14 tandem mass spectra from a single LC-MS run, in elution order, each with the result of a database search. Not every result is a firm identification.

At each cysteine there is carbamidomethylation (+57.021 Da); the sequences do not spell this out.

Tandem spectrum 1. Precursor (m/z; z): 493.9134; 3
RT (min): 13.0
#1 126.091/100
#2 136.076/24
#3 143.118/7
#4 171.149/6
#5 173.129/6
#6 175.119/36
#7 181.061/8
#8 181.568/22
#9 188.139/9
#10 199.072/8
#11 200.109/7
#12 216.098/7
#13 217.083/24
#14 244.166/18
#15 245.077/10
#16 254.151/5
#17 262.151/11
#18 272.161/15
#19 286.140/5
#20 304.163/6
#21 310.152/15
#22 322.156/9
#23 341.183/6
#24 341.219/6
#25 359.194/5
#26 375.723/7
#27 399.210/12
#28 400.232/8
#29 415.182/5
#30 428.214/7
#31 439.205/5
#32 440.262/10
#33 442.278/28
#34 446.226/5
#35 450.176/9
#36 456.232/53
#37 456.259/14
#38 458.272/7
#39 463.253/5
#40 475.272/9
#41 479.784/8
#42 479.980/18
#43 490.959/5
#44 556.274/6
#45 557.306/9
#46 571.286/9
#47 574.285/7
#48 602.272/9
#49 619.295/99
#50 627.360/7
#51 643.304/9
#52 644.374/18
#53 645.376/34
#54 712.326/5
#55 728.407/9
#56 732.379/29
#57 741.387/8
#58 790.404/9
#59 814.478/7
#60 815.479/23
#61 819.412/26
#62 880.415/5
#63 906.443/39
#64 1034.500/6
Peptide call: K(+42.01)TSSQSSIYGHSR [65%]; else (+42.01)-KTSSQSSIYGHSR [30%]
The peaks do not settle the modification site.
Precursor neutral mass: 1478.718 Da
Assigned peaks (first sequence):
126.091 → imm(K(ac)-NH3)
136.076 → imm(Y)
143.118 → a1
175.119 → y1
200.109 → y3++
216.098 → int(SQ)
244.166 → a2
254.151 → b2-H2O
262.151 → y2
272.161 → b2
310.152 → y5++
322.156 → b6-H2O++
341.183 → b3-H2O
359.194 → b3
399.210 → y3
428.214 → b4-H2O
439.205 → y4-NH3
446.226 → b4
456.232 → y4
556.274 → b5-H2O
574.285 → b5
602.272 → y5-NH3
619.295 → y5
643.304 → b6-H2O
732.379 → y6
819.412 → y7
906.443 → y8
1034.500 → y9

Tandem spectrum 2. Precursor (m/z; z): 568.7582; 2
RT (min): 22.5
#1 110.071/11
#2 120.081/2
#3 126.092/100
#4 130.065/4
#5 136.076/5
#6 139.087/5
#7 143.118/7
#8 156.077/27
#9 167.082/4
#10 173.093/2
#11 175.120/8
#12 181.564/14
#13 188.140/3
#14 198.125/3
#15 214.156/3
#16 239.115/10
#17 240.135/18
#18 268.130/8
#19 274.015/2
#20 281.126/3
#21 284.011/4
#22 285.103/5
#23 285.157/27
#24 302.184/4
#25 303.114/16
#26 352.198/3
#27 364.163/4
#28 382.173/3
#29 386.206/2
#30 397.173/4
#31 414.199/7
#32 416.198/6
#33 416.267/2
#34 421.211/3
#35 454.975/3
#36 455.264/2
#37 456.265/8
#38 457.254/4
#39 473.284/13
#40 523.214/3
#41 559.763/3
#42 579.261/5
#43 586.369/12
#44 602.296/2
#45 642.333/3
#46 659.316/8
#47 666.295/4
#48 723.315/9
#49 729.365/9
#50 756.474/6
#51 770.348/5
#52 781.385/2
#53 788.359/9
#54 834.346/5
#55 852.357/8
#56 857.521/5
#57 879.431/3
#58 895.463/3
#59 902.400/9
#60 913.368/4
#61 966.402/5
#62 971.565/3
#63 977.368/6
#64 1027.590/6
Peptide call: K(+42.01)NEGSYLM(+15.99)H [99%]
Error: +4.4 ppm; Cleavages seen: 8 of 8; Precursor neutral mass: 1135.502 Da
Assigned peaks:
110.071 → imm(H)
126.092 → imm(K(ac)-NH3)
136.076 → imm(Y)
143.118 → a1
156.077 → y1
239.115 → y2-CH4SO
268.130 → b2-NH3
285.103 → y2-H2O
285.157 → b2
303.114 → y2
352.198 → y3-CH4SO
386.206 → a3
397.173 → b3-NH3
414.199 → b3
416.198 → y3
421.211 → int(GSYL)
579.261 → y4
602.296 → y5-CH4SO
659.316 → y6-CH4SO
666.295 → y5
723.315 → y6
788.359 → y7-CH4SO
834.346 → y7-H2O
852.357 → y7
902.400 → y8-CH4SO
966.402 → y8

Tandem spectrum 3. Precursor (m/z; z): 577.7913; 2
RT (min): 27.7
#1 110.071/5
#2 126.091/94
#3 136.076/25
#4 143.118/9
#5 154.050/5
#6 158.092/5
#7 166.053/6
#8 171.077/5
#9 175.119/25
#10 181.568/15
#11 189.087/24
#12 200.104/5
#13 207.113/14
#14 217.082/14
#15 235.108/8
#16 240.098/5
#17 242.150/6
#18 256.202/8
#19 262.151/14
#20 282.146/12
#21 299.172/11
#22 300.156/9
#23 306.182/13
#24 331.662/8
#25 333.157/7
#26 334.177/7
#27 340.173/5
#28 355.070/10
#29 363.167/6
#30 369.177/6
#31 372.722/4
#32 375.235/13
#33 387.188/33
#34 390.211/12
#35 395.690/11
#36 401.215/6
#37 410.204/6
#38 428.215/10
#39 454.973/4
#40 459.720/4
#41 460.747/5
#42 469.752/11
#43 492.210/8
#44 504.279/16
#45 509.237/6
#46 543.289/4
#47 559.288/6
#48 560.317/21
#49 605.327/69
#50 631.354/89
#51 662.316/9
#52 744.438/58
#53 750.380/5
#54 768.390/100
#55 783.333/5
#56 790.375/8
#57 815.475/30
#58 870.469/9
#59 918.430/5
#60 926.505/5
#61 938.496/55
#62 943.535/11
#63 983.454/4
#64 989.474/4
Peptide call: SEK(+42.01)YTELSR [99%]
Error: +5.7 ppm; Cleavages seen: 7 of 8; Precursor neutral mass: 1153.568 Da
Assigned peaks:
126.091 → imm(K(ac)-NH3)
136.076 → imm(Y)
143.118 → imm(K(ac))
158.092 → y1-NH3
175.119 → y1
189.087 → a2
217.082 → b2
262.151 → y2
282.146 → int(EK(+42.01)-H2O)
300.156 → int(EK(+42.01))
306.182 → int(K(+42.01)Y-CO)
334.177 → int(K(+42.01)Y)
369.177 → b3-H2O
375.235 → y3
387.188 → b3
460.747 → y7-H2O++
469.752 → y7++
504.279 → y4
605.327 → y5
750.380 → y6-H2O
768.390 → y6
938.496 → y7

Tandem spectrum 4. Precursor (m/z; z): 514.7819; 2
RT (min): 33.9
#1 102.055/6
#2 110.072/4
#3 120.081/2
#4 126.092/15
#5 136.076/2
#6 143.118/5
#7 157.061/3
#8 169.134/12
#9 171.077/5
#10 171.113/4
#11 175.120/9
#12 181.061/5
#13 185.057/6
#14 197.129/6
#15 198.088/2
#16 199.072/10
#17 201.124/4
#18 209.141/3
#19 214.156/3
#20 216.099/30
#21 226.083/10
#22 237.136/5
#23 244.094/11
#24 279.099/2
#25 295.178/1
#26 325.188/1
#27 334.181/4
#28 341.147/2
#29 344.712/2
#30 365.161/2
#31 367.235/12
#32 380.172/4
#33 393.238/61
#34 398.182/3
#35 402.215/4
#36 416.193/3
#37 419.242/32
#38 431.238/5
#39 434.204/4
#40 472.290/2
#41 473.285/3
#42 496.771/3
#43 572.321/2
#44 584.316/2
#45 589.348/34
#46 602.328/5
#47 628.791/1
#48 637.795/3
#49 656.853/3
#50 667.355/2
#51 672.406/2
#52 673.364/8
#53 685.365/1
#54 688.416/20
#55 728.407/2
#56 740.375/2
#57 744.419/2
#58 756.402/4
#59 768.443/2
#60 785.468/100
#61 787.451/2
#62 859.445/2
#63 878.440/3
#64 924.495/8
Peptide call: NEPVK(+42.01)PFR [99%]
Error: +4.0 ppm; Cleavages seen: 5 of 7; Precursor neutral mass: 1027.549 Da
Assigned peaks:
102.055 → imm(E)
120.081 → imm(F)
126.092 → imm(K(ac)-NH3)
143.118 → imm(K(ac))
169.134 → int(PV-CO)
175.120 → y1
197.129 → int(PV)
216.099 → a2
226.083 → b2-H2O
244.094 → b2
295.178 → y4++
341.147 → b3
344.712 → y5++
367.235 → int(PVK(+42.01))
393.238 → y6++
402.215 → y3-NH3
419.242 → y3
572.321 → y4-NH3
589.348 → y4
688.416 → y5
768.443 → y6-NH3
785.468 → y6

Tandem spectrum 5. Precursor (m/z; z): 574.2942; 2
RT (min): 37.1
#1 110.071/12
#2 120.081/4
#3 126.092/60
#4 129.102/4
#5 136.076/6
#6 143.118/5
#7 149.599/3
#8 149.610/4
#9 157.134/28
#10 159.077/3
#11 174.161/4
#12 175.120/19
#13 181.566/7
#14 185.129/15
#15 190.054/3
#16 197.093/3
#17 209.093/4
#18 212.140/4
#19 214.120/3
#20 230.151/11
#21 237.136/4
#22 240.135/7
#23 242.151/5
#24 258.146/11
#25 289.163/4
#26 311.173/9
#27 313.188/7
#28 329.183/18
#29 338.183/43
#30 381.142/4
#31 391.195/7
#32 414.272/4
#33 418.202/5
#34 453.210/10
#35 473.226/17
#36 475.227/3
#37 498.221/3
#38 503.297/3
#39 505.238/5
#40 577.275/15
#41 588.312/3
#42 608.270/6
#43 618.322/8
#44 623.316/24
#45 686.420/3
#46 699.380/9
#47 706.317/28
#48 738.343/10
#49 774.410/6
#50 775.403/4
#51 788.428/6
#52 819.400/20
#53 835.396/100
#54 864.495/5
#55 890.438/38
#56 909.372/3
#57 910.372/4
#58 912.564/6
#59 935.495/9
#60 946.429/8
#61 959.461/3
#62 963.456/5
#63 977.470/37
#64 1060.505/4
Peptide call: K(+42.01)SAIEWSER [99%]
Error: +6.0 ppm; Cleavages seen: 7 of 8; Precursor neutral mass: 1146.574 Da
Assigned peaks:
126.092 → imm(K(ac)-NH3)
143.118 → a1
175.120 → y1
230.151 → a2
240.135 → b2-H2O
258.146 → b2
311.173 → b3-H2O
329.183 → b3
391.195 → y3
577.275 → y4
706.317 → y5
819.400 → y6
890.438 → y7
959.461 → y8-H2O
977.470 → y8

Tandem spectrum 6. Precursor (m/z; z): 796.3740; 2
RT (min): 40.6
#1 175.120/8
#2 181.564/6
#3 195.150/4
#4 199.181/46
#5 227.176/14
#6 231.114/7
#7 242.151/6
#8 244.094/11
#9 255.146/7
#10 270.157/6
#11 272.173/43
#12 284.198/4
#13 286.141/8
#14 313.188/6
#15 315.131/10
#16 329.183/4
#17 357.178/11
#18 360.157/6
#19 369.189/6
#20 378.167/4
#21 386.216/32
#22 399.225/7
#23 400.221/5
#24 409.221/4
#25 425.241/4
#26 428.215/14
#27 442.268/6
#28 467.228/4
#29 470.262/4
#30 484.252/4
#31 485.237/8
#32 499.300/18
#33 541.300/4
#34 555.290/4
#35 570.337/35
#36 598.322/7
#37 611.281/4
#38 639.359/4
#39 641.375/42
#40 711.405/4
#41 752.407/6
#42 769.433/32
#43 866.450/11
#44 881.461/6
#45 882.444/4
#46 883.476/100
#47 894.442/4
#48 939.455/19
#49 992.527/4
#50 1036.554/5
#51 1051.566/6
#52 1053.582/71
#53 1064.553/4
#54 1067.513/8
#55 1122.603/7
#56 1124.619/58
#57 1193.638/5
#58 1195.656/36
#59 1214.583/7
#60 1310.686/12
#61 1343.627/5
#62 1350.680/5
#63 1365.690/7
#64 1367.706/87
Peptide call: FTEFQGTK(+42.01)SDYAR [90%]
Error: +1.3 ppm; Cleavages seen: 7 of 12; Precursor neutral mass: 1590.733 Da
Assigned peaks:
175.120 → y1
231.114 → b2-H2O
360.157 → b3-H2O
378.167 → b3
409.221 → y3
611.281 → y5
939.455 → y8
1067.513 → y9
1214.583 → y10
1343.627 → y11

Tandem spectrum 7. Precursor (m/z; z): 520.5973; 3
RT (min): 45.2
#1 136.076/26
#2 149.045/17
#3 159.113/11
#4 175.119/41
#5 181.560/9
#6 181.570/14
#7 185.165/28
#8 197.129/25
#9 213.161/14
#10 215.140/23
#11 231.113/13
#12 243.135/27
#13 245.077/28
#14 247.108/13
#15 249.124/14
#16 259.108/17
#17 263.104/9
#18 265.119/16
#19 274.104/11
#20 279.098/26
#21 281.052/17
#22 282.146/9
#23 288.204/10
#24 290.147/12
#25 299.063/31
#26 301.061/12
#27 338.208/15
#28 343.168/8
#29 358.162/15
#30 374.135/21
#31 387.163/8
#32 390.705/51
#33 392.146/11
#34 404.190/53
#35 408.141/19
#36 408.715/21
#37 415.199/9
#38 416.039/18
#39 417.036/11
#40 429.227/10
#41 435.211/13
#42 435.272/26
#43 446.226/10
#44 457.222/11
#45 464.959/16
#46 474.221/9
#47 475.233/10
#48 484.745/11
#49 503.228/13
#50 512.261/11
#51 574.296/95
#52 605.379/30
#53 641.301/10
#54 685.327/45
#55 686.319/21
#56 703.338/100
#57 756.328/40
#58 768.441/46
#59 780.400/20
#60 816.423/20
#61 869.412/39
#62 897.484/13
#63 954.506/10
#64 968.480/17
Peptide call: EYSVIVIDEAHER [99%]
Error: +4.7 ppm; Cleavages seen: 6 of 12; Precursor neutral mass: 1558.770 Da
Assigned peaks:
136.076 → imm(Y)
175.119 → y1
265.119 → a2
358.162 → int(IDE)
435.211 → y7++
484.745 → y8++
512.261 → y4
641.301 → y5
756.328 → y6
869.412 → y7
968.480 → y8

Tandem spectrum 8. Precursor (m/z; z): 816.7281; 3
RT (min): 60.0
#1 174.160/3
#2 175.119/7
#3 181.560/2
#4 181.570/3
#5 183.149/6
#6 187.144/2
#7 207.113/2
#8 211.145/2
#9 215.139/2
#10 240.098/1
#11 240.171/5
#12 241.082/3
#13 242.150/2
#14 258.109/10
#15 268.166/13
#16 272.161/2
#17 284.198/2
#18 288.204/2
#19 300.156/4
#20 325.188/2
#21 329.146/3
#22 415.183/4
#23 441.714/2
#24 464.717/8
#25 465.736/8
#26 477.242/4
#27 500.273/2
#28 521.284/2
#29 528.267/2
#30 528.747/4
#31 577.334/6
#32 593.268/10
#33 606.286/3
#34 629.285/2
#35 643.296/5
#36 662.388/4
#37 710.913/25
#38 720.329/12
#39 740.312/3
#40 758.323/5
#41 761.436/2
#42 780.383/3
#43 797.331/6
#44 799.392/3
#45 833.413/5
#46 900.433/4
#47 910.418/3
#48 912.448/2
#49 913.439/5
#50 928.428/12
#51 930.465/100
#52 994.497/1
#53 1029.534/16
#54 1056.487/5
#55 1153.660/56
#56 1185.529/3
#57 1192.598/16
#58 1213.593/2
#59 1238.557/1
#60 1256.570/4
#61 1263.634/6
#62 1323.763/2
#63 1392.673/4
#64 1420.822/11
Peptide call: K(+42.01)EDLDDGLQEAYVPINENSTR [70%]; else (+42.01)-KEDLDDGLQEAYVPINENSTR [25%]
The peaks do not settle the modification site.
Precursor neutral mass: 2447.162 Da
Assigned peaks (first sequence):
175.119 → y1
183.149 → int(PI-CO)
211.145 → int(PI)
240.098 → int(QE-H2O)
242.150 → int(LQ)
258.109 → int(QE)
272.161 → a2
300.156 → b2
325.188 → int(PIN)
329.146 → int(QEA)
415.183 → b3
464.717 → b8++
465.736 → y8++
477.242 → y4
500.273 → a4
528.267 → b4
528.747 → b9++
593.268 → b10++
606.286 → y5
643.296 → b5
720.329 → y6
740.312 → b6-H2O
758.323 → b6
797.331 → b7-H2O
833.413 → y7
900.433 → a8
910.418 → b8-H2O
912.448 → y8-H2O
913.439 → y8-NH3
928.428 → b8
930.465 → y8
1029.534 → y9
1056.487 → b9
1185.529 → b10
1192.598 → y10
1238.557 → b11-H2O
1256.570 → b11
1263.634 → y11
1392.673 → y12

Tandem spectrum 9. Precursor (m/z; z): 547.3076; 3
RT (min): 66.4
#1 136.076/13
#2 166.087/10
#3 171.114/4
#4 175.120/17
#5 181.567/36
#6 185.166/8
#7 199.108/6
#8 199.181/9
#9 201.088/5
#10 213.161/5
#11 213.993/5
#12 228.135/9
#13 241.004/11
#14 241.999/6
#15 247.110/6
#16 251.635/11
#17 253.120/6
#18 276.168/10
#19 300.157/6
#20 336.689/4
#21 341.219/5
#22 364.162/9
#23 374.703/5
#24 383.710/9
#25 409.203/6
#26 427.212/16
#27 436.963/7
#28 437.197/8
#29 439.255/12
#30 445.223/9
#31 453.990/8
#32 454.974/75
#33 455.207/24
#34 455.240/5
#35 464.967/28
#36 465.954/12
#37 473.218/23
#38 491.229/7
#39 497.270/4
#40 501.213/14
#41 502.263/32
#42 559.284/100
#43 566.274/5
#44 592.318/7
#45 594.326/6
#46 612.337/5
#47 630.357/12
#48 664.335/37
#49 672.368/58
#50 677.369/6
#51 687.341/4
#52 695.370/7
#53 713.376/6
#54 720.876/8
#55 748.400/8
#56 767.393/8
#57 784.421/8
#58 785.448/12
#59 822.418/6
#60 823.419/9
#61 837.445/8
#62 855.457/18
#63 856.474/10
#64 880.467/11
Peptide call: EAVIQATAAILGPETR [99%]
Error: +4.2 ppm; Cleavages seen: 11 of 15; Precursor neutral mass: 1638.901 Da
Assigned peaks:
175.120 → y1
201.088 → b2
251.635 → y4++
276.168 → y2
300.157 → b3
336.689 → y6++
341.219 → int(VIQ)
502.263 → y4
559.284 → y5
594.326 → b6-H2O
612.337 → b6
672.368 → y6
695.370 → b7-H2O
713.376 → b7
767.393 → b8-NH3
784.421 → b8
785.448 → y7
837.445 → b9-H2O
855.457 → b9

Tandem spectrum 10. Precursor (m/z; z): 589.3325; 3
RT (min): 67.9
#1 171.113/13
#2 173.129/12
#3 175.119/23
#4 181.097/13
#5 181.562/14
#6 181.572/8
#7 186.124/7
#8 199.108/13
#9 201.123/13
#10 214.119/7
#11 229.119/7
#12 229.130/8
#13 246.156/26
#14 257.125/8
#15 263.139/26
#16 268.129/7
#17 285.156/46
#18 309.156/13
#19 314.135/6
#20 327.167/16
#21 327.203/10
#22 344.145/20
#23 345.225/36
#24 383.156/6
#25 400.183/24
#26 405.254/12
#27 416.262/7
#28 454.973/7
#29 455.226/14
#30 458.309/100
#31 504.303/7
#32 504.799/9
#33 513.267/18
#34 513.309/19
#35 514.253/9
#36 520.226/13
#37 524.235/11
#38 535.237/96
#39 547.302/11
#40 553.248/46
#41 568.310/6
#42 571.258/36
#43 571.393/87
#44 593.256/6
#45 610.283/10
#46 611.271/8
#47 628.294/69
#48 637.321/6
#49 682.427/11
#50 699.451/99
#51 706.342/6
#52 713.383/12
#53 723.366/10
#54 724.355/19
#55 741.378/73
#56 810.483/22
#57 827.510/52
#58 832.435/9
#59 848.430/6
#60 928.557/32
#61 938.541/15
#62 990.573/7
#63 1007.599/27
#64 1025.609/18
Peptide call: NK(+42.01)DLDLPTQQILVAR [95%]; else (+42.01)-NKDLDLPTQQILVAR [5%]
The peaks do not settle the modification site.
Error: +1.3 ppm; Cleavages seen: 13 of 14; Precursor neutral mass: 1764.976 Da
Assigned peaks (first sequence):
171.113 → int(VA)
175.119 → y1
181.097 → int(PT-H2O)
199.108 → int(PT)
201.123 → int(DL-CO)
229.119 → int(DL)
229.130 → y2-NH3
246.156 → y2
257.125 → int(QQ)
268.129 → b2-NH3
285.156 → b2
309.156 → int(PTQ-H2O)
327.167 → int(PTQ)
344.145 → int(DLD)
345.225 → y3
383.156 → b3-NH3
400.183 → b3
455.226 → int(PTQQ)
458.309 → y4
504.303 → y9-H2O++
504.799 → y9-NH3++
513.267 → b4
513.309 → y9++
514.253 → int(K(+42.01)DLD)
568.310 → int(PTQQI)
571.393 → y5
610.283 → b5-H2O
611.271 → b5-NH3
628.294 → b5
682.427 → y6-NH3
699.451 → y6
713.383 → a6
723.366 → b6-H2O
724.355 → b6-NH3
741.378 → b6
810.483 → y7-NH3
827.510 → y7
928.557 → y8
1007.599 → y9-H2O
1025.609 → y9

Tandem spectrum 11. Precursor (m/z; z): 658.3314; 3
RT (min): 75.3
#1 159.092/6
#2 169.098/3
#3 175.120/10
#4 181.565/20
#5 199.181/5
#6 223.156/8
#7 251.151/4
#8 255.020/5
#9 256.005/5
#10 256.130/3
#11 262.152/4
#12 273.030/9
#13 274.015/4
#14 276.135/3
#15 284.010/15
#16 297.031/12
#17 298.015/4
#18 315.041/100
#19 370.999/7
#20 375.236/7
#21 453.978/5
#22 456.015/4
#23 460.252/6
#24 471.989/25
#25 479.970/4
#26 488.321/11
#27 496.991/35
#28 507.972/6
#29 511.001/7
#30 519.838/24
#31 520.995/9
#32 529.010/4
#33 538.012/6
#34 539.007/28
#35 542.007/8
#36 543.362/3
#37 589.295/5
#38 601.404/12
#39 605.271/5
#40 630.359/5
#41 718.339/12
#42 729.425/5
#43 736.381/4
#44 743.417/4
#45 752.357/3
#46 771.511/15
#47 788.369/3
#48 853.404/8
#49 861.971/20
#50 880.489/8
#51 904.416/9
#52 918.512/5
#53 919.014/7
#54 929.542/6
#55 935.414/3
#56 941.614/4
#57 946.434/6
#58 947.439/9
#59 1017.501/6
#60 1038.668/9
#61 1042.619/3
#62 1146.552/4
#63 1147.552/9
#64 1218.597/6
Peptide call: LLTPDDMK(+42.01)LWEESPTR [70%]; else (+42.01)-LLTPDDMKLWEESPTR [20%]
The peaks do not settle the modification site.
Precursor neutral mass: 1971.972 Da
Assigned peaks (first sequence):
159.092 → imm(W)
175.120 → y1
199.181 → a2
460.252 → y4
589.295 → y5
718.339 → y6
904.416 → y7
1017.501 → y8

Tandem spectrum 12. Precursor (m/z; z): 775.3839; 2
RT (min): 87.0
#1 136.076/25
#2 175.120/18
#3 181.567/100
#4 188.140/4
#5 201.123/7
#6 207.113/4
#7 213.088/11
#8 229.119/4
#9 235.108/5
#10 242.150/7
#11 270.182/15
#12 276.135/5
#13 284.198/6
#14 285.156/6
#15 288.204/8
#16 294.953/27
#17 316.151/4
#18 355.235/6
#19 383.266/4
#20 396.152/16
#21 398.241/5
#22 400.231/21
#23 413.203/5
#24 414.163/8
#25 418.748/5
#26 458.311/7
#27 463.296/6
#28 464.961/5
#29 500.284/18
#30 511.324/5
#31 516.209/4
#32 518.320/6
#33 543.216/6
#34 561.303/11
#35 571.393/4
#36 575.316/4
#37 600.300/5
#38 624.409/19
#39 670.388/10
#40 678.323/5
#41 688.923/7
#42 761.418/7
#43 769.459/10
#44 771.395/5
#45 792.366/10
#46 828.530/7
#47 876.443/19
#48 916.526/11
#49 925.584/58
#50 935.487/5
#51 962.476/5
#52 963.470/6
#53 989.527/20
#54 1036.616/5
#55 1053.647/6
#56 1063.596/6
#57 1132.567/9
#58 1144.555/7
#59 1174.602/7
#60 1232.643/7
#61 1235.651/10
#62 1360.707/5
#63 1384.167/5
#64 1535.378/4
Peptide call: (-17.03)-QTNSFLDSLSEAVR [99%]
Error: +7.3 ppm; Cleavages seen: 7 of 13; Precursor neutral mass: 1548.753 Da
Assigned peaks:
175.120 → y1
213.088 → b2
396.152 → b4-H2O
414.163 → b4
543.216 → b5-H2O
561.303 → y5
761.418 → y7
876.443 → y8
989.527 → y9

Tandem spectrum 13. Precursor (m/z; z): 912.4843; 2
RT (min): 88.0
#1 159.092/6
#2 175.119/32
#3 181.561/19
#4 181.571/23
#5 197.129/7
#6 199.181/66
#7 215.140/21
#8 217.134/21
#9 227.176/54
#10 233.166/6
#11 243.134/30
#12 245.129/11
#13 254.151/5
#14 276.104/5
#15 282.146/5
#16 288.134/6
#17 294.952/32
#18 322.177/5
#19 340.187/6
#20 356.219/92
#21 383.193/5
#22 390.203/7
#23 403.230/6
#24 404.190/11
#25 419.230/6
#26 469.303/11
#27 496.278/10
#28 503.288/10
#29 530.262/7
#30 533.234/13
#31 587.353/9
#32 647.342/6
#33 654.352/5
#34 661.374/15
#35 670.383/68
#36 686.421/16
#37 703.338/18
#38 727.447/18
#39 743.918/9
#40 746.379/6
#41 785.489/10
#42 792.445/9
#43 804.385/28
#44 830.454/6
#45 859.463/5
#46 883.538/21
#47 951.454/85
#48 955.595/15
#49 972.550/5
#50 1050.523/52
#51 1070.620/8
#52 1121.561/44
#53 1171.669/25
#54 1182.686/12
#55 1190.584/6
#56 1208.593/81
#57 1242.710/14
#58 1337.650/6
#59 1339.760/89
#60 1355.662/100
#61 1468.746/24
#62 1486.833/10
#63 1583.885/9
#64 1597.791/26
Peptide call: IIEIFSAVFTK(+42.01)ENDR [99%]
Error: +4.1 ppm; Cleavages seen: 12 of 14; Precursor neutral mass: 1822.954 Da
Assigned peaks:
175.119 → y1
199.181 → a2
215.140 → int(IE-CO)
227.176 → b2
243.134 → int(IE)
356.219 → b3
390.203 → int(EIF)
404.190 → y3
419.230 → int(FTK(+42.01))
469.303 → b4
503.288 → int(IEIF)
533.234 → y4
703.338 → y5
804.385 → y6
951.454 → y7
1050.523 → y8
1121.561 → y9
1190.584 → y10-H2O
1208.593 → y10
1337.650 → y11-H2O
1355.662 → y11
1468.746 → y12
1597.791 → y13

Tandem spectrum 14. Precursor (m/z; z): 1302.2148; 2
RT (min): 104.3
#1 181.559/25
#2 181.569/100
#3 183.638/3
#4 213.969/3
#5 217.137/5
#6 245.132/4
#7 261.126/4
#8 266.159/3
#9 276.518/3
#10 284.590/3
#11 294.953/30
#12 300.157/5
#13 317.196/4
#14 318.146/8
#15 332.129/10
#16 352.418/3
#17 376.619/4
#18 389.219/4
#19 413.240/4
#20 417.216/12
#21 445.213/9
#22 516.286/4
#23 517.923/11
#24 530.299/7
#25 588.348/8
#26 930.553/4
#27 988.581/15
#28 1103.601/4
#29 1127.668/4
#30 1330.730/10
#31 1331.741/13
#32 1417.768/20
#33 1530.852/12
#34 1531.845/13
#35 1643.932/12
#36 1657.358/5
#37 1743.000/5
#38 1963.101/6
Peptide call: LMAEVPYGVLLSGGLDSSLIASIAAR [90%]
Error: +4.2 ppm; Cleavages seen: 11 of 25; Precursor neutral mass: 2602.415 Da
Assigned peaks:
217.137 → a2
245.132 → b2
300.157 → int(AEV)
317.196 → y3
318.146 → int(PYG)
332.129 → int(MAE)
417.216 → a4
445.213 → b4
530.299 → int(PYGVL)
588.348 → y6
988.581 → y10
1103.601 → y11
1417.768 → y15
1530.852 → y16
1531.845 → y16 iso1
1643.932 → y17
1743.000 → y18
1963.101 → y20

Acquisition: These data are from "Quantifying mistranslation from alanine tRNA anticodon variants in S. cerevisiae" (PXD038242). Species sampled: Saccharomyces cerevisiae. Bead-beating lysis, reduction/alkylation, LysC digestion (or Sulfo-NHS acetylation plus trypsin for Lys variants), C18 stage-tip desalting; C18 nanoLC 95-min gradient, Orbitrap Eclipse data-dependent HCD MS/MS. Sample conditions: material: cells; medium: medium lacking leucine and uracil. The enzyme used for digestion was trypsin. The peptide ions were fragmented by HCD; the mass spectrometer was Orbitrap Eclipse.